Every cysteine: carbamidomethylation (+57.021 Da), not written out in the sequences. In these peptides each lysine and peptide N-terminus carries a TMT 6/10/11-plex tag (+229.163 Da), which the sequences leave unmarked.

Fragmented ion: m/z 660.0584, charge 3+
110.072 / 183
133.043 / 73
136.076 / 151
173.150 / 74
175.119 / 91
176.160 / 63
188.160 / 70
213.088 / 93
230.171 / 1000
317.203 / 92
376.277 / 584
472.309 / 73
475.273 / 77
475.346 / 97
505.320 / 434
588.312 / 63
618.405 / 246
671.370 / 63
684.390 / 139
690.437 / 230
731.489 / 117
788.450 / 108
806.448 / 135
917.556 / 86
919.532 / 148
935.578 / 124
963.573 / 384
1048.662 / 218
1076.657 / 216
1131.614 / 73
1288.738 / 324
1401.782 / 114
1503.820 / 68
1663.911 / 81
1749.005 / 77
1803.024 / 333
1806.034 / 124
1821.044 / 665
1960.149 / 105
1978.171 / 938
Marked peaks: 376.28 [y1]; 475.35 [y2]; 690.44 [y4]; 317.20 [b1]; 475.27 [b3]; 963.57 [b5]; 1076.66 [b6]; 1288.74 [b8]; 1503.82 [b10]; 935.58 [a5]; 1048.66 [a6]; 1978.17 [parent]; 230.17 [tag ion]
Peptide matches: {"SASMKLPDNTVK": "99%"}
Modifications: only the fixed ones
Elemental formula: C78[13C]12H155N18[15N]3O25S
Monoisotopic mass: 1977.1537 Da
Cleavages seen: 7 of 11
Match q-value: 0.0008
Protein: Ladinin-1 (LAD1, O00515)
Neutral mass: 1977.153 Da
Order not fixed by the main ion series: A2-S3, M4-K5, P7-D8, N9-T10

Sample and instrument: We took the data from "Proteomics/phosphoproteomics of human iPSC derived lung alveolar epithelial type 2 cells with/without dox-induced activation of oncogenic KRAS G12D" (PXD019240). The biological source of the sample is Homo sapiens. Conditions of this sample: strain: iPSC line with NKX2-1 GFP and SFTPC tdTomato reporters; material: iPSC-derived alveolar epithelial type 2 cells; genotype: doxycycline-inducible KRAS G12D in AAVS1; extract: whole proteome; tmt mix: doxycycline vs vehicle. Proteolysis was carried out with trypsin. Spectrometer: Q Exactive HF-X. Peaks come from MaxQuant's processed lists, in which most multiply charged fragments are given as 1+.